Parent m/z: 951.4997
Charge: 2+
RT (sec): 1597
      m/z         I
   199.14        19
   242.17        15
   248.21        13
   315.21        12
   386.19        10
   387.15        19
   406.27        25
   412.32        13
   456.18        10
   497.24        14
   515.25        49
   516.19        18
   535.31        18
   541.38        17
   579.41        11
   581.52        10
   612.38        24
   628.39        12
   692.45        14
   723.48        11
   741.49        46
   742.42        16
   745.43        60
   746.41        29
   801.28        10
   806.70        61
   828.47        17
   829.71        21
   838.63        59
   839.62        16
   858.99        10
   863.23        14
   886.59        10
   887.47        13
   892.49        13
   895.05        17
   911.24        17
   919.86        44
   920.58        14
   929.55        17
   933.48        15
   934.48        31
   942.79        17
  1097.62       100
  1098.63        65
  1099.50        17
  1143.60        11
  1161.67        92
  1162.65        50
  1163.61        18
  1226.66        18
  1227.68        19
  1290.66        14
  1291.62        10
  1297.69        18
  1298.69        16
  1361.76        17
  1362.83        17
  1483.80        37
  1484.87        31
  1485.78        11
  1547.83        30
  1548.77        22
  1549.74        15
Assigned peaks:
y11	1161.67
y7	745.43
y16++ or b8	838.63
y11 isotope	1162.65
b7	741.49
y15	1547.83
y7 isotope	746.41
y4	406.27
b6	612.38
y15 isotope	1548.77
a2	199.14
a12	1226.66
y5	535.31
y17++	895.05
b5	541.38
y13	1361.76
parent-H2O++	942.79
y13 isotope	1362.83
b7 isotope	742.42
y12	1290.66
y2	248.21
b4	412.32
y8	892.49
y11-H2O	1143.60
b11++	579.41
b7-H2O	723.48
y12 isotope	1291.62
y11++	581.52
Sequences that fit:
  ILKGEAEPATM[+15.9949]PIESATK: firm, 99%
PTMs: oxidation on M11
Calculated monoisotopic mass: 1900.9816 Da
Mass error: +1.7 ppm
Intensity explained: 46%
Measured neutral mass: 1900.985 Da
Order not fixed by the main ion series: L2-K3, P8-T10, P12-I13, S15-A16, T17-K18

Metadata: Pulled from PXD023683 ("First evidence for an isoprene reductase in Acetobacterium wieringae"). Sample details: organism: enrichment culture (Acetobacterium wieringae and Comamonas sp.); material: cells; medium: H2/bicarbonate minimal medium; treatment: no isoprene; time: 10 days. Proteolytic enzyme: trypsin. MS instrument: Orbitrap Fusion Lumos | fragmentation: HCD. The fragment scans are low resolution (about ±0.5 m/z).